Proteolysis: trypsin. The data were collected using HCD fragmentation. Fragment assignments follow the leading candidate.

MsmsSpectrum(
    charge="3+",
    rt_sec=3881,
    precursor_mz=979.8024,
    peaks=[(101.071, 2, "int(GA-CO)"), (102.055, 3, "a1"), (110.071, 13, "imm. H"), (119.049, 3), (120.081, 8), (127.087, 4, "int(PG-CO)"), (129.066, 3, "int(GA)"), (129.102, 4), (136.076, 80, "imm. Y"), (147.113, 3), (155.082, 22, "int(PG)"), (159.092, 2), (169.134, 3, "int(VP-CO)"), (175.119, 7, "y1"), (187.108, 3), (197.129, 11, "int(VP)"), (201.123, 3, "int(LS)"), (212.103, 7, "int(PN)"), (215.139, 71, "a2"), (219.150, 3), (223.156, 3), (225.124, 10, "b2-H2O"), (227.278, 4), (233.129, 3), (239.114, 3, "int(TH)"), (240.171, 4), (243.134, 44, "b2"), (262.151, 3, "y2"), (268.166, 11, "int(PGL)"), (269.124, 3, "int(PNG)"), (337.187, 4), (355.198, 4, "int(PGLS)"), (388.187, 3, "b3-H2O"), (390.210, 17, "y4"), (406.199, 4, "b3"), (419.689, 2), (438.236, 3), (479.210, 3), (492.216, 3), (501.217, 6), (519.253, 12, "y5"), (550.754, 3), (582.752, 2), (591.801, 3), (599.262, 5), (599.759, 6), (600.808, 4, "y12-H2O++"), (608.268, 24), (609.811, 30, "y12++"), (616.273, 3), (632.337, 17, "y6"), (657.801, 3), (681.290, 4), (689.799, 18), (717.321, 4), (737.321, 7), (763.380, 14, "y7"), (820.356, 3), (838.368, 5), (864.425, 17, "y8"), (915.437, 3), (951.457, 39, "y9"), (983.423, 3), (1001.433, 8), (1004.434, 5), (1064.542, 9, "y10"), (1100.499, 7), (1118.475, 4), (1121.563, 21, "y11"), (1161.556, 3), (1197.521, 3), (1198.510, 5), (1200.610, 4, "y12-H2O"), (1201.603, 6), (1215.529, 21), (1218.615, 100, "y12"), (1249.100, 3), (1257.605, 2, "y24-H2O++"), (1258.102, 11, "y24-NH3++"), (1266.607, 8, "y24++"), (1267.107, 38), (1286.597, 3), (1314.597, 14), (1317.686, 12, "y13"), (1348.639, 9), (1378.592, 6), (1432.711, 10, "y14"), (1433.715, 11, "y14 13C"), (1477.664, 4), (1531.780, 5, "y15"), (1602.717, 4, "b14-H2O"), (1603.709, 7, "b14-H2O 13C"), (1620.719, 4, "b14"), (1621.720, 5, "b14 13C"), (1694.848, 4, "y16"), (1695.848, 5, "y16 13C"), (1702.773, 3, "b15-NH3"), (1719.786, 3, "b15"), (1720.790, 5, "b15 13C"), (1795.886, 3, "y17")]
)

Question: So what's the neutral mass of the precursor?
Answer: That works out to 2936.385 Da: (m/z − 1.00728) × 3.

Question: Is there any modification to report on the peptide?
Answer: The answer is no.

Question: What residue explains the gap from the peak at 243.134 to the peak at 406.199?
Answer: Gap: 163.065 | Match: tyrosine (Y) | Residue mass: 163.063

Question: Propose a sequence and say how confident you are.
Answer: EIYPNGTETHTYVDVPGLSTMLEGASR
Match confidence: almost certain, 99%

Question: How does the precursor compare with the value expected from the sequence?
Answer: The expected m/z is 979.8027, making the error -0.3 ppm.

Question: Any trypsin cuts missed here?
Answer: No site was missed.

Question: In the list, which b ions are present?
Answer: b2, b3, b14 and b15.